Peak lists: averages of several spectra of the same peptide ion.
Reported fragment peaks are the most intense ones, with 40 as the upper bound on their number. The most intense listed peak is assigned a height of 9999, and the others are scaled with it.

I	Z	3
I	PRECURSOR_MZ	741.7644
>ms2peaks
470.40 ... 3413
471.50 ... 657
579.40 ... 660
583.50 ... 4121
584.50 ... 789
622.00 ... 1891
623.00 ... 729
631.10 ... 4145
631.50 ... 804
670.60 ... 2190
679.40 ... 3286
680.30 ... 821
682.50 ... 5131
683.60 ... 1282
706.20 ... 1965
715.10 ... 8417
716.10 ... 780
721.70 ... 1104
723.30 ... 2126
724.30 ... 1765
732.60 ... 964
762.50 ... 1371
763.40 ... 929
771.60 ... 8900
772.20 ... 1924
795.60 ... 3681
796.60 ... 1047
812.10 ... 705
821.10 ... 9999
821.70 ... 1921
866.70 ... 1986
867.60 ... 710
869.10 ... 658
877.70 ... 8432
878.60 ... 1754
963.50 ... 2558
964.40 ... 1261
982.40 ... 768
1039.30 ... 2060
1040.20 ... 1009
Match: TSFVHYLDPPSLALVIPILK (prob. 0.99)
Modified residues: none
Elemental formula: C108H171N23O27
Share of listed intensity explained: 80%
Cleavages seen: 8 of 19
Source protein: eIF-2-alpha kinase activator gcn1 (gcn1, Q10105)
Organism: Schizosaccharomyces pombe
Residues whose order the peaks leave open: T1-D8, S11-L12, P17-L19
Identified fragments: 470.40 y4, 471.50 y4 13C, 579.40 b10²⁺, 583.50 y5, 584.50 y5 13C, 622.00 y12-H2O²⁺, 631.10 y12²⁺, 670.60 b12-H2O²⁺, 679.40 b12²⁺ or y18³⁺, 682.50 y6, 683.60 y6 13C, 715.10 b13²⁺, 762.50 b14-H2O²⁺, 771.60 b14²⁺, 795.60 y7, 796.60 y7 13C, 812.10 b15-H2O²⁺, 821.10 b15²⁺, 866.70 y8, 867.60 y8 13C, 877.70 b16²⁺, 963.50 b8, 964.40 b8 13C, 1039.30 b19²⁺

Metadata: Taxon: Schizosaccharomyces pombe. Tandem mass spectra were obtained by CID. Fragment masses are of low resolution, good to about 0.5 m/z.